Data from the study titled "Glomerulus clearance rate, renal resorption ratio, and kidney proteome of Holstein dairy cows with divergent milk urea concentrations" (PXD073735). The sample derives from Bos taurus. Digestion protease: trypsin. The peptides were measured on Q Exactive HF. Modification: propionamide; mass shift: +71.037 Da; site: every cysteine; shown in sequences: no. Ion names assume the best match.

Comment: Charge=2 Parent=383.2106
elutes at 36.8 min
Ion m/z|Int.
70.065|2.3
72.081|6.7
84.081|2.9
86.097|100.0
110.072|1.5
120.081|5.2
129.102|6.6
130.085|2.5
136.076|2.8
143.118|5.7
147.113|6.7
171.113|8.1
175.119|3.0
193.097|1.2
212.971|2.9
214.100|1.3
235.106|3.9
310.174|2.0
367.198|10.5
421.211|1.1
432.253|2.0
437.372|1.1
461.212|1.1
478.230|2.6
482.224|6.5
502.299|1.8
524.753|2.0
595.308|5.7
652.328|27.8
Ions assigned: y(1) +K 147.113, y(2) +Y 310.174, y(3) +G 367.198, y(4) +D 482.224, y(5) +L 595.308, y(6) +G 652.328, b(2) +LG 171.113, y(1)-H2O 129.102, y(1)-NH3 130.085, a(2) 143.118, Imm-K-NH3 84.081, Imm-L/I 86.097, Imm-Y 136.076
Likeliest peptide: LGLDGYK (99%)
Mods: none
Chemical formula: C35H56N8O11
Monoisotopic mass: 764.4069 Da
Precursor mass error: -0.3 ppm
Intensity explained: 83%